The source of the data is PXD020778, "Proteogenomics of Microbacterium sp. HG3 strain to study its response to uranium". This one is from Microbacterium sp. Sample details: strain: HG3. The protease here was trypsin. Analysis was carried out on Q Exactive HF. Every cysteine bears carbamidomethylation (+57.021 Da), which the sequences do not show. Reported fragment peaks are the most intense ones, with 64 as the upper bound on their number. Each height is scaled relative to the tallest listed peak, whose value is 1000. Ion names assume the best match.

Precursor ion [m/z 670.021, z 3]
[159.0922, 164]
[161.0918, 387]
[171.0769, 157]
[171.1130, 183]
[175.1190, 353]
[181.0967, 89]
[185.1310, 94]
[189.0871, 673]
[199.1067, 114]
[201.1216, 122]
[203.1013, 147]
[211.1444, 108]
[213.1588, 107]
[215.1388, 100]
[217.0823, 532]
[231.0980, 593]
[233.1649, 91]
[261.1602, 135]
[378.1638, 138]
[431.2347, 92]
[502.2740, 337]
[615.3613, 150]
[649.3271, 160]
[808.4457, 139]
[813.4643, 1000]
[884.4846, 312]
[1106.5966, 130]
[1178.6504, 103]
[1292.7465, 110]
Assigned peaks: 171.11 (internal-PT-28), 175.12 (y1), 181.10 (internal-PT-18), 199.11 (internal-PT), 201.12 (internal-LS), 203.10 (a2), 215.14 (internal-TI), 231.10 (b2), 233.16 (internal-FL-28), 261.16 (internal-FL), 378.16 (b3), 431.23 (y3), 502.27 (y4), 615.36 (y5), 813.46 (y7), 884.48 (y8)
Peptide call: TEFLFLSSAQAPTIAQQR [0.90]
Modified residues: none; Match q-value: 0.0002; Neutral mass: 2007.041 Da